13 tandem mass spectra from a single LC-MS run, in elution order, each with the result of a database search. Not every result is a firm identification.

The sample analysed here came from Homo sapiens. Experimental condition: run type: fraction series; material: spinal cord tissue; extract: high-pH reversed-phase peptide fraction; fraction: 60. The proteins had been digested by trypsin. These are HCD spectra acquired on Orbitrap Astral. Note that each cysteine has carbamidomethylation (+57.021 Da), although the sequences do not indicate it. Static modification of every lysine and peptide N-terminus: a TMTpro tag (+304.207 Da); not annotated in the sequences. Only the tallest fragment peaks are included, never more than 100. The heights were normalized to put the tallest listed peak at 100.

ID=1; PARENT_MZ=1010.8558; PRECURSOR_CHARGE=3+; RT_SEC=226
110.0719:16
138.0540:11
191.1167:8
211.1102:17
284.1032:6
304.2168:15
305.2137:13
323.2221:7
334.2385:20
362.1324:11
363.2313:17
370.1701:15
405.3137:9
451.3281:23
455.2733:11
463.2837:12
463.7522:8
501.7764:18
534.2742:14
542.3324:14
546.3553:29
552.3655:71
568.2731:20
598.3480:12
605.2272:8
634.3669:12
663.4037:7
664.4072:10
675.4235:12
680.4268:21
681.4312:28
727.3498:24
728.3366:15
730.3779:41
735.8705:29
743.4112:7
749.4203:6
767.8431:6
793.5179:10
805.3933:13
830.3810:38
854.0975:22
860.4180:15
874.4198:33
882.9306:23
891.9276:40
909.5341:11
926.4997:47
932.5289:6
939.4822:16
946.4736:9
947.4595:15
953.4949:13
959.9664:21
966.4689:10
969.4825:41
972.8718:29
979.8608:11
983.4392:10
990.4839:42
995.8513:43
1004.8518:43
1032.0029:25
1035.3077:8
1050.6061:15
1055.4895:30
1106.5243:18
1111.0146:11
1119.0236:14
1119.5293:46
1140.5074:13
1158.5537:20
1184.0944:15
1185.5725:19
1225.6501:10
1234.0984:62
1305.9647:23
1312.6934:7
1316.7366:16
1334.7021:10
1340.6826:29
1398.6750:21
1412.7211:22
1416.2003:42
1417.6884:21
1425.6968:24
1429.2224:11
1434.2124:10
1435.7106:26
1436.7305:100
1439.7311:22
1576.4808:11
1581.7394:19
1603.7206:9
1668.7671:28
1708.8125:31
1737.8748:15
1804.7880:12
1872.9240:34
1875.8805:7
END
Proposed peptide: QLQHDREEFYNQSQELQTK at M+1, probability 99%
Chemical formula: C119[13C]14H207N33[15N]4O43
From protein: Hamartin (TSC1, Q92574)
Stretches of unproven order: Q1-L2, Q3-D5, R6-E8, F9-N11, Q12-S13, Q14-E15, T18-K19
Peak annotations: 110.0719 Imm-H | 305.2137 cleaved tag | 463.7522 b5++ | 546.3553 b2 | 552.3655 y2 | 663.4037 y3-NH3 | 664.4072 y3-NH3 M+1 | 680.4268 y3 | 681.4312 y3 M+1 | 735.8705 b9-NH3++ | 874.4198 b11-NH3++ | 882.9306 b11++ | 926.4997 b5 | 990.4839 b13++ | 1004.8518 p-NH3+++ | 1050.6061 y6 | 1119.0236 b15++ | 1119.5293 b15++ M+1 | 1234.0984 y17-NH3++ | 1312.6934 a8 | 1340.6826 b8 | 1875.8805 b12-NH3

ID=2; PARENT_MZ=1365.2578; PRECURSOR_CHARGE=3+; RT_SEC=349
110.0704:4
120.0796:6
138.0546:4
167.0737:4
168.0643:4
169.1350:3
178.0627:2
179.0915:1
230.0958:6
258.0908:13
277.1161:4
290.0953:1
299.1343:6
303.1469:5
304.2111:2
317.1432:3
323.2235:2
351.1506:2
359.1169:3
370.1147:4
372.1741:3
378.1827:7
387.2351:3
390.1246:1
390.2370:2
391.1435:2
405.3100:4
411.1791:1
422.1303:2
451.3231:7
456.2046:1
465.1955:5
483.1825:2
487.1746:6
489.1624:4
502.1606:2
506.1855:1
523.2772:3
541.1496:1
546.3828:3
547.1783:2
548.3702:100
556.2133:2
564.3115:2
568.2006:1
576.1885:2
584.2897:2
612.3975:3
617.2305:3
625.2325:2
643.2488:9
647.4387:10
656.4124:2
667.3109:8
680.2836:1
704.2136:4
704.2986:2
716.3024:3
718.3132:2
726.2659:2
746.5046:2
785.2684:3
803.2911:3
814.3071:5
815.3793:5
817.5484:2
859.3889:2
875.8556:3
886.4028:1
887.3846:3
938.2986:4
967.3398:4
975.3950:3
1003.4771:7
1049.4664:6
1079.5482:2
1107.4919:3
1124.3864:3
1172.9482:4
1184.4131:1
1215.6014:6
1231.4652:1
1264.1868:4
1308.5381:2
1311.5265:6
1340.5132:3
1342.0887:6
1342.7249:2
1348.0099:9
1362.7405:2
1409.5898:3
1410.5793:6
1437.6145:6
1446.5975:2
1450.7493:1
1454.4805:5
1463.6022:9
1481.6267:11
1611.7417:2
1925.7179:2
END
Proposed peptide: CSDGYYGDSTAGTSSDCQPCPCPGGSSCAVVPK at M+1, probability 90%
Chemical formula: C154[13C]14H260N42[15N]4O62S5
From protein: Laminin subunit gamma-1 (LAMC1, P11047)
Stretches of unproven order: C1-D3, G4-Y5, Y6-G7, D8-T10, G12-C22, P23-C28
Peak annotations: 299.1343 internal-PGGS | 317.1432 internal-STAG | 391.1435 internal-TSSD | 451.3231 y1 | 548.3702 y2 | 647.4387 y3 | 667.3109 b3 | 746.5046 y4 | 817.5484 y5 | 859.3889 a5 | 887.3846 b5 | 1107.4919 b7 | 1342.0887 y23++ | 1362.7405 y11 | 1410.5793 b10 | 1463.6022 b11-H2O | 1481.6267 b11

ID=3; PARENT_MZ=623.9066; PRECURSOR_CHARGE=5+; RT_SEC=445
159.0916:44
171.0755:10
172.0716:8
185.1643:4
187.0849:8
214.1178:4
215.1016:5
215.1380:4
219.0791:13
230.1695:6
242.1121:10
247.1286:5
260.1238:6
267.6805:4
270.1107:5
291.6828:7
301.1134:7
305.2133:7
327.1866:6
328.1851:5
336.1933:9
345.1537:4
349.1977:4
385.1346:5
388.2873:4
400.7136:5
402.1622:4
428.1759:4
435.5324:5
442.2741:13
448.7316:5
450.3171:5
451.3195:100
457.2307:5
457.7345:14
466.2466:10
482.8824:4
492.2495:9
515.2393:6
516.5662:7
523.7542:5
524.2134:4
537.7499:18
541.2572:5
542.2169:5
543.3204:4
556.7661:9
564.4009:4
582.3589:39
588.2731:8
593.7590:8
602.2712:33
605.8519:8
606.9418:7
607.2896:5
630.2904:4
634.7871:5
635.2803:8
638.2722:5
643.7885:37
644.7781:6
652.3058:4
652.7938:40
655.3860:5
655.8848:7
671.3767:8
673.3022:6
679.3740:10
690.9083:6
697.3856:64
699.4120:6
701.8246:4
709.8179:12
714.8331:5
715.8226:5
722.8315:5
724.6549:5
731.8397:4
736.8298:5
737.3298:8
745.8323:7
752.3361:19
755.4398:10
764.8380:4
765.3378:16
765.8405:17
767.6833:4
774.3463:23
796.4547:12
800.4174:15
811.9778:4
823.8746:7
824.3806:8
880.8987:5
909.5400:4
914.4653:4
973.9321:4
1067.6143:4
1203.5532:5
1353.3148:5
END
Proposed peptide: HTQENCETWGVNGETGTLVDMK at M+1, probability 99%
Chemical formula: C119[13C]14H210N32[15N]4O45S2
From protein: T-complex protein 1 subunit gamma (CCT3, P49368)
Stretches of unproven order: G13-E14, G16-T17
Peak annotations: 159.0916 Imm-W | 172.0716 internal-NG | 214.1178 internal-VN | 215.1016 internal-VD | 215.1380 internal-TL | 242.1121 internal-TGT-H2O | 260.1238 internal-TGT | 291.6828 y2++ | 301.1134 internal-NGE | 305.2133 cleaved tag | 327.1866 b3-H2O++ | 328.1851 internal-LVD | 336.1933 b3++ | 345.1537 internal-TWG | 349.1977 y3++ | 400.7136 b4++ | 402.1622 internal-NGET | 442.2741 b1 | 448.7316 b5-H2O++ | 451.3195 y1 | 457.7345 b5++ | 537.7499 b6++ | 543.3204 b2 | 582.3589 y2 | 593.7590 b7-NH3++ | 602.2712 b7++ | 643.7885 b8-H2O++ | 652.7938 b8++ | 671.3767 b3 | 679.3740 y3-H2O | 697.3856 y3 | 736.8298 b9-H2O++ | 737.3298 b9-NH3++ | 745.8323 b9++ | 765.3378 b10-H2O++ | 765.8405 b10-NH3++ | 774.3463 b10++ | 796.4547 y4 | 800.4174 b4 | 823.8746 b11++ | 824.3806 b11++ M+1 | 880.8987 b12++ | 909.5400 y5 | 914.4653 b5 | 973.9321 b14++ | 1067.6143 y7

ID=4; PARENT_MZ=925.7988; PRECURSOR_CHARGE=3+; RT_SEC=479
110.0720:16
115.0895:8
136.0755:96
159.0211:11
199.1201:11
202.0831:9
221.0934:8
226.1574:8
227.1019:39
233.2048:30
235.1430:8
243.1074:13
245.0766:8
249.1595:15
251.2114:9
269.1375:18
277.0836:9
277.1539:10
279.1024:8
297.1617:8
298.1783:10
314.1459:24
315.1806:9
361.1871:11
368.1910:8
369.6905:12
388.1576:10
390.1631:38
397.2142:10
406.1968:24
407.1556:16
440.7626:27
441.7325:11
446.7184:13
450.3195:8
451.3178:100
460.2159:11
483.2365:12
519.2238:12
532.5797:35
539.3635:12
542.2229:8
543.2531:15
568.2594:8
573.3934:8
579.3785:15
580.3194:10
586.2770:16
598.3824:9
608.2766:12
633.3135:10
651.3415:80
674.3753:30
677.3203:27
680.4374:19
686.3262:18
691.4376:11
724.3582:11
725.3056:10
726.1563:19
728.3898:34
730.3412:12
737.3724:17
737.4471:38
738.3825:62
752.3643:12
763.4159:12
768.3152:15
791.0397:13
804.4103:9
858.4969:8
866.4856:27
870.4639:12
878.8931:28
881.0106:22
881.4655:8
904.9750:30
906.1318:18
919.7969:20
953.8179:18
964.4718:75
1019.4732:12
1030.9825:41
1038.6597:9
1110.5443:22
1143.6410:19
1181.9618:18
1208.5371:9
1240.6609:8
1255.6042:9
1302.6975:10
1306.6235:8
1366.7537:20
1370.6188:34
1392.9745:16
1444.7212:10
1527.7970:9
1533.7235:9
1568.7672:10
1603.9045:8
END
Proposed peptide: M[+15.9949]QASPEYQDYVYLEGTQK at M+1, probability 99%
Chemical formula: C111[13C]14H190N24[15N]4O40S
From protein: Rho GTPase-activating protein 35 (ARHGAP35, Q9NRY4)
Stretches of unproven order: M1-Q2, P5-E6, Y7-Q8, Y10-L13
Peak annotations: 136.0755 Imm-Y | 390.1631 internal-PEY | 406.1968 internal-YLE | 407.1556 internal-YQD | 451.3178 y1 | 579.3785 y2 | 580.3194 b2 | 651.3415 b3 | 674.3753 b4-CH4SO | 680.4374 y3 | 737.4471 y4 | 738.3825 b4 | 866.4856 y5 | 919.7969 p-NH3+++ | 964.4718 b6 | 1255.6042 b8 | 1306.6235 b9-CH4SO | 1370.6188 b9

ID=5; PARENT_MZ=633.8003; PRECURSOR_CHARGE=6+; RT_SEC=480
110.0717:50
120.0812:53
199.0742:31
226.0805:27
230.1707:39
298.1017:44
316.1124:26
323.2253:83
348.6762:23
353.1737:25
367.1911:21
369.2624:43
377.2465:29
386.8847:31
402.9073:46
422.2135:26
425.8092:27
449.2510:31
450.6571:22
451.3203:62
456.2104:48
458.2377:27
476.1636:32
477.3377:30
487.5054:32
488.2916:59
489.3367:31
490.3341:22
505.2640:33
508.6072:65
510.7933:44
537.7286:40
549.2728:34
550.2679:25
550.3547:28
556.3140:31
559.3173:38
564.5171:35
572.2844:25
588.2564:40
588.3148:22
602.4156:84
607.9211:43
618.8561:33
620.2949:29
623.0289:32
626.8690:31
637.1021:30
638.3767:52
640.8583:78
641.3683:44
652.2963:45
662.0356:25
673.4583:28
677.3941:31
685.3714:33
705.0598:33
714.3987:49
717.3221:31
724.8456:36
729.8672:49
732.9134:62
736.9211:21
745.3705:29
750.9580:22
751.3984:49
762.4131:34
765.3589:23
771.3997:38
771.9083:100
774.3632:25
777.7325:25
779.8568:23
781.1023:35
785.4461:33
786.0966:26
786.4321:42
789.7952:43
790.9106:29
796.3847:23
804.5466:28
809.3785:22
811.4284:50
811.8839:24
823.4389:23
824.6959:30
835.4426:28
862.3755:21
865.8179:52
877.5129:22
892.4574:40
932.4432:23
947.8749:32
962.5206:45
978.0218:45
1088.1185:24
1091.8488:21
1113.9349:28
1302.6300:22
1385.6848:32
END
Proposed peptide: ALLACEADVNVQDDDGSTALMCACEHGHK at M+2, probability 45%
Peak annotations: 110.0717 Imm-H | 451.3203 y1 | 489.3367 b2 | 602.4156 b3 | 673.4583 b4 | 717.3221 y9++ | 765.3589 y10-NH3++ | 809.3785 y11++ | 962.5206 b6

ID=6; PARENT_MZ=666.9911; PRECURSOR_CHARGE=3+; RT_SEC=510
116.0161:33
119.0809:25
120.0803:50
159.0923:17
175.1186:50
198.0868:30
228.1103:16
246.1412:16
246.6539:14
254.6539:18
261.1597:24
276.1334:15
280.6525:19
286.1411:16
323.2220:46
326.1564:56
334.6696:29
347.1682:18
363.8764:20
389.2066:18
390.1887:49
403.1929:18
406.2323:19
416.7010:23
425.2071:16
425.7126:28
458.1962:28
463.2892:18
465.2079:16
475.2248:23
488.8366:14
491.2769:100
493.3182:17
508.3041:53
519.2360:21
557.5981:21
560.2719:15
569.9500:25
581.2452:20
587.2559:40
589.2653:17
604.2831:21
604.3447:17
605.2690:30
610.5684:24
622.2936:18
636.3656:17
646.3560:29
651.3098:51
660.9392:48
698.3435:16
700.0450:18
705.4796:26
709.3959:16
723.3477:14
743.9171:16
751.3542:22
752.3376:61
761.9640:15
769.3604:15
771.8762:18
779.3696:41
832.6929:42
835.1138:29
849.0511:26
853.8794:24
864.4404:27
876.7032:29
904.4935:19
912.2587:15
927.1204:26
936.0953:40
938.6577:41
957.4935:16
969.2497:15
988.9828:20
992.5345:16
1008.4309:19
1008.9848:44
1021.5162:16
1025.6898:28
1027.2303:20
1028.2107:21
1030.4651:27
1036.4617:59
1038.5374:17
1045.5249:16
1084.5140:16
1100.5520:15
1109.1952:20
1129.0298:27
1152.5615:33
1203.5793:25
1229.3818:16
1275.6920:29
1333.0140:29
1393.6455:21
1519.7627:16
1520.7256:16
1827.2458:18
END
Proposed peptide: no peptide assigned

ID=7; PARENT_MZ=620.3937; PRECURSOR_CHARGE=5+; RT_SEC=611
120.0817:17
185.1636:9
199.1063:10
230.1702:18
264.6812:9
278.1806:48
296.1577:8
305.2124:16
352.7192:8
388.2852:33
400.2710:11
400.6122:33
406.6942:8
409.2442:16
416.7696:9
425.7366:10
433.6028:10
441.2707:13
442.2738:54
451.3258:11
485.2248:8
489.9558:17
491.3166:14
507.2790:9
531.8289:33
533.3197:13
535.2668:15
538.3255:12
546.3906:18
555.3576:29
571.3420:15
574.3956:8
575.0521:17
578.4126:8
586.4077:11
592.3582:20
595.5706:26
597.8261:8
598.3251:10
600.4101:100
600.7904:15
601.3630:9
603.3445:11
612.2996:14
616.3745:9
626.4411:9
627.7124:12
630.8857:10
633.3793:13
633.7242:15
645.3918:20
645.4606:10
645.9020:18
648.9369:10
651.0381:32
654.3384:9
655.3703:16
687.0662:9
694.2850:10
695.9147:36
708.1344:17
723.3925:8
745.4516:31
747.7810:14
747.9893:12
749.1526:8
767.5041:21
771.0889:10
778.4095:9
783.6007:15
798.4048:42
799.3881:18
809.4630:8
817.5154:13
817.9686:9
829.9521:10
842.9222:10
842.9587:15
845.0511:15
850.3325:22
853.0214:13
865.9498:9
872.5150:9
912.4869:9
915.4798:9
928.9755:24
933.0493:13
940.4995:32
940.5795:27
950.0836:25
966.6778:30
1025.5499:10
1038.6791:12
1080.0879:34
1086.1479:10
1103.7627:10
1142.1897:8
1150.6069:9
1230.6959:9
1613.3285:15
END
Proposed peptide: HIVLKPPTIVTQVIEVNKR at M+1, probability 99%
Chemical formula: C124[13C]21H249N31[15N]6O35
From protein: Collagen alpha-3(VI) chain (COL6A3, P12111)
Stretches of unproven order: V3-L4, P7-T8, Q12-V13, I14-R19
Peak annotations: 278.1806 b2++ | 296.1577 internal-PPT | 305.2124 cleaved tag | 352.7192 y3-NH3++ | 400.6122 b5+++ | 409.2442 internal-PPTI | 441.2707 internal-VIEV | 442.2738 b1 | 531.8289 y6++ | 555.3576 b2 | 600.4101 b5++ | 626.4411 a3 | 633.3793 y14+++ | 645.3918 y8++ | 645.4606 internal-VLK | 648.9369 b6++ | 695.9147 y9++ | 745.4516 y10++ | 747.9893 b8++ | 767.5041 b4 | 845.0511 b10-H2O++ | 940.5795 y14-H2O++

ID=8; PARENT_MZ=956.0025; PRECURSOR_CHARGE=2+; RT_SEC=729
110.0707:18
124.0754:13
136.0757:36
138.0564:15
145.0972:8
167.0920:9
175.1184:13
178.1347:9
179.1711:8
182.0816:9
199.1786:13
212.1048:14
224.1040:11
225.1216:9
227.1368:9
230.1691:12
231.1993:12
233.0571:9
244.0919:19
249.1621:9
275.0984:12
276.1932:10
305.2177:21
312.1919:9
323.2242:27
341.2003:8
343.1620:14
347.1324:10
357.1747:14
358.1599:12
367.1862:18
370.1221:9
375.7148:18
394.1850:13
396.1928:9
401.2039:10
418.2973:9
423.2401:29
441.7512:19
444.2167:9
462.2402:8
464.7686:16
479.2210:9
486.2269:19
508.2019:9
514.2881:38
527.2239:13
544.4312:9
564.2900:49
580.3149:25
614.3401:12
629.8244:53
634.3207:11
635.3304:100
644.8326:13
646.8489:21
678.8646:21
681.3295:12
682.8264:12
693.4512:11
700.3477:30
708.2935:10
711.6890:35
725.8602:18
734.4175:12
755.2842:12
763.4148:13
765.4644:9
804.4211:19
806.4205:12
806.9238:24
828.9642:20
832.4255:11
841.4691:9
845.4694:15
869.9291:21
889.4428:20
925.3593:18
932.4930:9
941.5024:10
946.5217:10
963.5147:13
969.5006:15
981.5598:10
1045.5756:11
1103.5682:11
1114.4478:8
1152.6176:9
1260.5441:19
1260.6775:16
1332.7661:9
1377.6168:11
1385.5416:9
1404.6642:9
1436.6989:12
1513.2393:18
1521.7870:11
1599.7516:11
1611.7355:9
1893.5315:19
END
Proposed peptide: SGDAPLTVNELGTAYV, probability 65%
Peak annotations: 136.0757 Imm-Y | 564.2900 b3 | 635.3304 b4 | 845.4694 b6 | 946.5217 b7 | 1045.5756 b8

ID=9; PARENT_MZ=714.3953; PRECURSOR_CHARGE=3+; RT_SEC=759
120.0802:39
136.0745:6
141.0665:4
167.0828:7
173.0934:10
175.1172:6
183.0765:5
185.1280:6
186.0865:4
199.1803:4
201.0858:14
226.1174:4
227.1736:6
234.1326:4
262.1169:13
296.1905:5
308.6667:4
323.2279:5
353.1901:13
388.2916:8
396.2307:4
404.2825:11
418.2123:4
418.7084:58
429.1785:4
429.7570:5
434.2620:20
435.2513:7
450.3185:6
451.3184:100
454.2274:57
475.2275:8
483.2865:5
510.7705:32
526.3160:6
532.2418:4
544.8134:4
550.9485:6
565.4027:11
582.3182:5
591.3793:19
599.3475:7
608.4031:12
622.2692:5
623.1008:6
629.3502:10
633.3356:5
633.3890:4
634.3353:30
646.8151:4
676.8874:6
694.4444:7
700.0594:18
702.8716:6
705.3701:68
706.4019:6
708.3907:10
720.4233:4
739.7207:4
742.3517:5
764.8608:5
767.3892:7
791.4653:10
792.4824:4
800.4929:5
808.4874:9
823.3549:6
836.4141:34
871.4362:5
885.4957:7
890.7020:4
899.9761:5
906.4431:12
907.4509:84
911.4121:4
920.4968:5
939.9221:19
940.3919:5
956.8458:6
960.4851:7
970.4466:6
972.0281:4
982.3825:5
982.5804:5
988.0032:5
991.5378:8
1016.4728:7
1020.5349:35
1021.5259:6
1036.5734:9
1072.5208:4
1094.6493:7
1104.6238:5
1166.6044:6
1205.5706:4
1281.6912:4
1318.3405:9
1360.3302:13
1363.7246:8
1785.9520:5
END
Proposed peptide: EAEAMALLAEAERK at M+1, probability 90%
Chemical formula: C80[13C]14H160N20[15N]4O29S
From protein: Alpha-soluble NSF attachment protein (NAPA, P54920)
Stretches of unproven order: A2-E3, L8-R13
Peak annotations: 434.2620 b1 | 451.3184 y1 | 634.3353 b3 | 705.3701 b4 | 708.3907 p-NH3+++ | 836.4141 b5 | 907.4509 b6 | 1020.5349 b7

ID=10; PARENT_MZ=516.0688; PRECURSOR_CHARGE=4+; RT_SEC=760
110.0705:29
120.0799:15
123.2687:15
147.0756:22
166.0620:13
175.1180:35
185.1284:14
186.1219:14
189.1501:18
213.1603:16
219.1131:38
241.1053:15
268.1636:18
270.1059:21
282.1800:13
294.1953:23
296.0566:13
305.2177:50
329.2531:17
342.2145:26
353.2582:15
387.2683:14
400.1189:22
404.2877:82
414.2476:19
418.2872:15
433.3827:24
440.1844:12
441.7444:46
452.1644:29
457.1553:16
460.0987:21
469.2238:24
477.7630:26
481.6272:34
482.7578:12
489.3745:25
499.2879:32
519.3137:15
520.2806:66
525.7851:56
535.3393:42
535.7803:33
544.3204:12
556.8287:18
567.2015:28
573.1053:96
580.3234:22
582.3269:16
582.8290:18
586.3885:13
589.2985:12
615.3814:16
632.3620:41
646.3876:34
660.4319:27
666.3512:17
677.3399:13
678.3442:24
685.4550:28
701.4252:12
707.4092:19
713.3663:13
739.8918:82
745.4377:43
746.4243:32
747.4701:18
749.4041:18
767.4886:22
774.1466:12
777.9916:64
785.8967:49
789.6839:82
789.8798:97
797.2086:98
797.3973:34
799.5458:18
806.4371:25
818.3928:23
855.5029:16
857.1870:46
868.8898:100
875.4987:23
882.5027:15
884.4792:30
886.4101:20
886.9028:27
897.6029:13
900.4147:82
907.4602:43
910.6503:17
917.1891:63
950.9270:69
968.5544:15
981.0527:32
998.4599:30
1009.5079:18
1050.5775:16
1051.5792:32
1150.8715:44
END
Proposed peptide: none found

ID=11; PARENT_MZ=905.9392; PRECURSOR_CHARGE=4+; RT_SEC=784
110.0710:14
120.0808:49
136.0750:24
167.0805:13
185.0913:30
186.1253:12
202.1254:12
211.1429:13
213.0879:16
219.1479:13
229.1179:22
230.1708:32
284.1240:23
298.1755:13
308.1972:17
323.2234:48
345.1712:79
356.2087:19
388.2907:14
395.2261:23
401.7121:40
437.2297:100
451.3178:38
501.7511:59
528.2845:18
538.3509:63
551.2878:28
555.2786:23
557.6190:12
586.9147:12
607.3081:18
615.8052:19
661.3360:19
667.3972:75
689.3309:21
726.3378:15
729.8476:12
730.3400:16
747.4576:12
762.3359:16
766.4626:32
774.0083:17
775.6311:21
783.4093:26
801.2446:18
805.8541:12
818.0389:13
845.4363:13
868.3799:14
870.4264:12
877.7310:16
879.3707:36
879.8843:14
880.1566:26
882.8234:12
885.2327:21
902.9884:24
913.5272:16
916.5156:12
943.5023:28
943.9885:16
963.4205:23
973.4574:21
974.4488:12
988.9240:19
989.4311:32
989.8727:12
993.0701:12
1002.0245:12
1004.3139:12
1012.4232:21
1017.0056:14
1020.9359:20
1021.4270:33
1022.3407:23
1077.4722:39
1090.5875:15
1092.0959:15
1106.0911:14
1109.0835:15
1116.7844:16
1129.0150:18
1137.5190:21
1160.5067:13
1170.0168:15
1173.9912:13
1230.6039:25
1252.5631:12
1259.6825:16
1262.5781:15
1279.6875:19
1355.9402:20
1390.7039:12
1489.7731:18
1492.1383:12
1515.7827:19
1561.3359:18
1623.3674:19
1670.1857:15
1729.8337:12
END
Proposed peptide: SHCIAEVENDEM[+15.9949]PADLPSLAADFVESK plus a sodium ion in place of a proton (+21.982 Da), site not determined, probability 90%
From protein: Albumin (ALB, P02768)
Peak annotations: 110.0710 Imm-H | 120.0808 Imm-F | 284.1240 internal-PAD | 298.1755 internal-LPS | 345.1712 b3++ | 401.7121 b4++ | 437.2297 b5++ | 451.3178 y1 | 501.7511 b6++ | 538.3509 y2 | 551.2878 b7++ | 555.2786 internal-PSLAAD | 615.8052 b8++ | 661.3360 a3 | 667.3972 y3 | 689.3309 b3 | 730.3400 b10++ | 766.4626 y4 | 805.8541 b11++ | 879.3707 b12++ | 913.5272 y5 | 963.4205 b14++ | 1012.4232 b15-NH3++ | 1020.9359 b15++ | 1077.4722 b16++ | 1160.5067 b18-H2O++ | 1230.6039 b8 | 1252.5631 b20-H2O++

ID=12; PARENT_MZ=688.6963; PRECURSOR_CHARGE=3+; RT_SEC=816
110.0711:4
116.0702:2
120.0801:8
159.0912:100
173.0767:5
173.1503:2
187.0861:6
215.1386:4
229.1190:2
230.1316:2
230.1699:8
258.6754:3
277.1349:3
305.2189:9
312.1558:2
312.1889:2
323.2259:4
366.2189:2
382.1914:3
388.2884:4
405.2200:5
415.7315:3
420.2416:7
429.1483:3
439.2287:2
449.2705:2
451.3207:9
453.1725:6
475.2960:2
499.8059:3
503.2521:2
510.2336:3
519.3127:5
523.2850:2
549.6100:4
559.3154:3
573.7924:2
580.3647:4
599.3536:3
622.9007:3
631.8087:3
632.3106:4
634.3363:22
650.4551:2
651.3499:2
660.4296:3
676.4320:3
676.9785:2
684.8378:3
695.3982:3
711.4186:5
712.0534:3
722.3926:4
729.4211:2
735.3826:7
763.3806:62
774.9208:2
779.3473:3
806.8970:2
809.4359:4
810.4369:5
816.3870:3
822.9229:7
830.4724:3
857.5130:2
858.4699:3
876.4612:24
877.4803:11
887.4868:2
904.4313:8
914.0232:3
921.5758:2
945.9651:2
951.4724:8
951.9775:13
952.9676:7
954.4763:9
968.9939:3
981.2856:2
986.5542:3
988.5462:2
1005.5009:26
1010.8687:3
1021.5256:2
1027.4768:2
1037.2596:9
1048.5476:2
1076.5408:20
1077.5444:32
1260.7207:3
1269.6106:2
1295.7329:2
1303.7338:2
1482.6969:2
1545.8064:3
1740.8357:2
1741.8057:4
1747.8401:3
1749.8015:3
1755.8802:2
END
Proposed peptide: DVDEIEAWISEK with a sodium ion in place of a proton (+21.982 Da) (unlocalised), probability 90%
From protein: Spectrin alpha chain, non-erythrocytic 1 (SPTAN1, Q13813)
Peak annotations: 159.0912 Imm-W | 420.2416 b1 | 451.3207 y1 | 519.3127 b2 | 634.3363 b3 | 651.3499 y8++ | 735.3826 a4 | 763.3806 b4 | 822.9229 y11++ | 876.4612 b5 | 988.5462 y5 | 1005.5009 b6 | 1048.5476 a7 | 1076.5408 b7

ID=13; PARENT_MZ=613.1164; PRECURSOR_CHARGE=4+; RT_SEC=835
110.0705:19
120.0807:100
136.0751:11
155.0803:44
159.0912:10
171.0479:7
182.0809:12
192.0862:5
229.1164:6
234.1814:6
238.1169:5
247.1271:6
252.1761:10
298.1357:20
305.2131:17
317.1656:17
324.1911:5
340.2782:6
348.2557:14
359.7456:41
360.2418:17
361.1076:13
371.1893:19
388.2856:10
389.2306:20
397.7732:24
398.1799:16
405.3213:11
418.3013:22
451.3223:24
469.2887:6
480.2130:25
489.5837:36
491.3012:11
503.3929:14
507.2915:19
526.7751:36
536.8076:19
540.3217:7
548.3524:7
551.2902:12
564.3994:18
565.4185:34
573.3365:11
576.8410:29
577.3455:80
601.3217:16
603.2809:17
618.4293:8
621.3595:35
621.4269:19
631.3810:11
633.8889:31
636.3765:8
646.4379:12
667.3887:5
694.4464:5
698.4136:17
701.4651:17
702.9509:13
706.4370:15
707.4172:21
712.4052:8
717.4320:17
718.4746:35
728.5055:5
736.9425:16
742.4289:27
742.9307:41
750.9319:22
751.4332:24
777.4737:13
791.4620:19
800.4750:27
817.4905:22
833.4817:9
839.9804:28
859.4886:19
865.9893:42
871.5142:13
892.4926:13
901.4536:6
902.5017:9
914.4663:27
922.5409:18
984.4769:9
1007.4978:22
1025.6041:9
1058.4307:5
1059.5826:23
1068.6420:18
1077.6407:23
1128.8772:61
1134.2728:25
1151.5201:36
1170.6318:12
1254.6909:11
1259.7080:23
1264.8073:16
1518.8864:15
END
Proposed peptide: WKETLFSVMPGLK at M+1, probability 99%
Chemical formula: C97[13C]21H189N19[15N]6O27S
From protein: Inter-alpha-trypsin inhibitor heavy chain H4 (ITIH4, Q14624)
Stretches of unproven order: K2-T4
Peak annotations: 120.0807 Imm-F | 159.0912 Imm-W | 305.2131 cleaved tag | 359.7456 y4++ | 451.3223 y1 | 491.3012 b1 | 564.3994 y2 | 577.3455 b4++ | 621.4269 y3 | 633.8889 b5++ | 698.4136 b6-H2O++ | 701.4651 y4-NH3 | 707.4172 b6++ | 718.4746 y4 | 742.4289 b7-NH3++ | 742.9307 b7-NH3++ M+1 | 750.9319 b7++ | 751.4332 b7++ M+1 | 791.4620 b8-H2O++ | 800.4750 b8++ | 865.9893 b9++